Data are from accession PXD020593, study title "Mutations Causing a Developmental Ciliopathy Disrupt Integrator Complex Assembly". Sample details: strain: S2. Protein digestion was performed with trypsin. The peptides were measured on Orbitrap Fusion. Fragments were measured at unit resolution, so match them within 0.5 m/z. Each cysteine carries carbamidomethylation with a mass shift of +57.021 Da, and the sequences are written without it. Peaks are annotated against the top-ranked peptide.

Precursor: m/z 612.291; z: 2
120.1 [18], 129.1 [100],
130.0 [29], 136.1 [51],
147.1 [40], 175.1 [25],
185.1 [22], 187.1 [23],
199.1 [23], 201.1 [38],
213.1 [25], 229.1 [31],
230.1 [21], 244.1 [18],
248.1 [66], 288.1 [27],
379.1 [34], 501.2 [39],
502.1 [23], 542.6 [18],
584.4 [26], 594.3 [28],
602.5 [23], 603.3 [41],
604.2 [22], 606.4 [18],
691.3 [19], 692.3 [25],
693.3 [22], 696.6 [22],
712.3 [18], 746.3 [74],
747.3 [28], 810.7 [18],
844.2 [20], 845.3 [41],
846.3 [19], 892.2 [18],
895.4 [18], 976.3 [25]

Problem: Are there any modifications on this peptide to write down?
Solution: None.

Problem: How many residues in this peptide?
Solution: Residues: 12.

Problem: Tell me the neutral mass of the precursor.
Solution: (m/z − 1.00728) × 2 = 1222.567 Da.

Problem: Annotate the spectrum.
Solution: y1 +K at 147.1, y2 +T at 248.1, y5 +PGV at 501.2, y8 +GST at 746.3, y9 +V at 845.3, b3 +SCM at 379.1, b10 at 976.3, y1-H2O at 129.1, parent-H2O^2 at 603.3, y8+i at 747.3, y9+i at 846.3

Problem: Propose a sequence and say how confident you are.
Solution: SCMVGSTPGVTK, very strong

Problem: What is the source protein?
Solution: Guanine nucleotide-binding protein-like 3 homolog (Ns1, Q8MT06, Drosophila melanogaster), residues 292 to 303.

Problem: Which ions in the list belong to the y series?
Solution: y1, y2, y5, y8 and y9.